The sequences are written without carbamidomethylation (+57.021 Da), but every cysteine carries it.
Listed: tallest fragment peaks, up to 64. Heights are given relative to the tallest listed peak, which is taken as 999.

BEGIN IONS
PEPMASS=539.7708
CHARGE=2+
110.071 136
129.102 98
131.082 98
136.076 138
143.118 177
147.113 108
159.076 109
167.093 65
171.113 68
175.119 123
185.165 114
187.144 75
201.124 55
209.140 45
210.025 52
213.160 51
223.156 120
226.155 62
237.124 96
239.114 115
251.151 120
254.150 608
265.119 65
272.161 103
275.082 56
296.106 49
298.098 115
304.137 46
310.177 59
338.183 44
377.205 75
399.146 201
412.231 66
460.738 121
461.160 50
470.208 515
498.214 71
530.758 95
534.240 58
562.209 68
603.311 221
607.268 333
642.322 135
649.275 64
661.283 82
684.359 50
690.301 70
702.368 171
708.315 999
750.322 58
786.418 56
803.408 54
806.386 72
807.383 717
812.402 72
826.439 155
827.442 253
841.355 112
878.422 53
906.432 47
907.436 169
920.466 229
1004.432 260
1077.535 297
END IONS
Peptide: GTLVTHCYK, very high
Molecular formula: C47H75N13O14S
Mass error: -0.6 ppm
Backbone bonds with an ion: 7 of 8
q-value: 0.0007
From protein: HEAT repeat-containing protein 1 (Heatr1, G3X9B1)
Residues: 176-184
Taxon: Mus musculus
Neutral mass: 1077.527 Da
Ions assigned:
110.071 → imm. H
129.102 → y1-H2O
131.082 → a2
136.076 → imm. Y
147.113 → y1
159.076 → b2
185.165 → int(LV-CO)
201.124 → int(VT)
213.160 → int(LV)
239.114 → int(TH)
254.150 → b3-H2O
272.161 → b3
298.098 → int(HC)
304.137 → y4++
310.177 → y2
338.183 → int(VTH)
399.146 → int(THC)
460.738 → y7++
461.160 → int(HCY)
470.208 → y3
498.214 → int(VTHC)
562.209 → int(THCY)
607.268 → y4
690.301 → y5-H2O
708.315 → y5
807.383 → y6
920.466 → y7

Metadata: Species sampled: Mus musculus. Experimental condition: strain: EGFP-SSC cell line; material: spermatogonial stem cell lysate; time: 48 h differentiation co-culture; extract: biotin-streptavidin peptide pull-down, on-bead digest. Proteolytic enzyme: trypsin. The mass spectrometer used for acquisition was Orbitrap Fusion Lumos. The software merged each recognised isotope cluster into one peak at charge 1.